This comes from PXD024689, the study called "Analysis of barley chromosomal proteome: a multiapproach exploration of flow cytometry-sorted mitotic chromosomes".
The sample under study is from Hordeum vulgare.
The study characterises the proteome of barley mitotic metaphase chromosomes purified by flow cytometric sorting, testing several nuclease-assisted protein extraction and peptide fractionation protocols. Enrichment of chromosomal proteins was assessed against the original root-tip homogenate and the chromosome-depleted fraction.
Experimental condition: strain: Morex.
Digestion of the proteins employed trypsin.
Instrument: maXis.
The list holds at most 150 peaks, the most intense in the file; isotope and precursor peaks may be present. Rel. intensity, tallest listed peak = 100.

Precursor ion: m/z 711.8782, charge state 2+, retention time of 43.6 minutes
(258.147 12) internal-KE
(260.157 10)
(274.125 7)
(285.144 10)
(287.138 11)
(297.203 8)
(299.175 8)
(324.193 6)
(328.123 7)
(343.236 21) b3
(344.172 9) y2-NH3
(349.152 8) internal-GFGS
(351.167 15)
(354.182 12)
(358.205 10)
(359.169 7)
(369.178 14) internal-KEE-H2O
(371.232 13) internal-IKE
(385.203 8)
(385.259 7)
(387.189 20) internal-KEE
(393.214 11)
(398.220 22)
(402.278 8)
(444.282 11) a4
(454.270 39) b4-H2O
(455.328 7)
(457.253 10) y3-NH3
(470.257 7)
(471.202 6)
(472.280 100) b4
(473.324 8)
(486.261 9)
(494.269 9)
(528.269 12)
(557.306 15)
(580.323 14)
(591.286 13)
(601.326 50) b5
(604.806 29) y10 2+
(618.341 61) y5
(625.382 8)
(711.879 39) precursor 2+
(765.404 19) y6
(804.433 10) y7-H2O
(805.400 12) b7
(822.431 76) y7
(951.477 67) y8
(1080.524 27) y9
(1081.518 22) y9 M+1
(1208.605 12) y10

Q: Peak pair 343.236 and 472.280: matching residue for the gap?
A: The step is 129.044; glutamate (E) has residue mass 129.043 and matches it.

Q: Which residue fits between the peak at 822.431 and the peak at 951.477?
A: Gap 129.046: glutamate (E), residue mass 129.043.

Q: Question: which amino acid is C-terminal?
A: Arginine, symbol R.

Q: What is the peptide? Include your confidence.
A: TIKEEGFGSLWR
Match probability: 0.99

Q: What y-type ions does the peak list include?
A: y5, y6, y7, y8, y9 and y10.

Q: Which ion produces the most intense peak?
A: The ion b4 accounts for m/z 472.280: the first 4 residues (TIKE), charge 1+.